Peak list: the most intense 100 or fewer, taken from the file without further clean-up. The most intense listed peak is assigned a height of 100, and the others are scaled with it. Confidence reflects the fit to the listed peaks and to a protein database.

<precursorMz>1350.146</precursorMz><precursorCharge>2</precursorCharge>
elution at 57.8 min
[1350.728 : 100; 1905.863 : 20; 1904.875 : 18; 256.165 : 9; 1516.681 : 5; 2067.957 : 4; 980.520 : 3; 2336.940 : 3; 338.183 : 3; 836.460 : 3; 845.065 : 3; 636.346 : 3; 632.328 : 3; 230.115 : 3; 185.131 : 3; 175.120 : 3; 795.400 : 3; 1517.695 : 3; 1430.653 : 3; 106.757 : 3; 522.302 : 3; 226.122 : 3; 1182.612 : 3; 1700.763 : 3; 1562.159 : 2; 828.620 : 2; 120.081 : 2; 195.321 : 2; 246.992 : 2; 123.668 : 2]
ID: AIAFTQYPQYSC(+57.02)STTGSSLNAIYR - 99%
Modifications: carbamidomethylation on C12 | Theoretical neutral mass: 2698.2697 Da | Share of listed intensity explained: 44% | Bond coverage: 13 of 23 | Neutral mass: 2698.277 Da | Order not fixed by the main ion series: A1-I2, F4-Q6, P8-Y10, S11-C12, G16-S17, S18-L19, A21-I22
Peak annotations: 175.12 y1, 338.18 y2, 522.30 y4, 636.35 y5, 836.46 y7, 980.52 y9, 1182.61 y11, 1516.68 y14, 1904.88 y17, 2067.96 y18, 185.13 b2, 256.17 b3, 632.33 b6, 795.40 b7, 1430.65 b12, 230.12 internal TQ, 120.08 imm(F), 1517.70 y14 iso1, 1905.86 y17 iso1

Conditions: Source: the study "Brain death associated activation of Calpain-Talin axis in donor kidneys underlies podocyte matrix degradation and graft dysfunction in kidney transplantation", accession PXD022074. The sample derives from Homo sapiens. Recorded for this sample: run type: fraction series; material: kidney cortex biopsy, pooled; fraction: gel slice 16. Proteins were proteolysed with trypsin. Instrument: Q Exactive HF.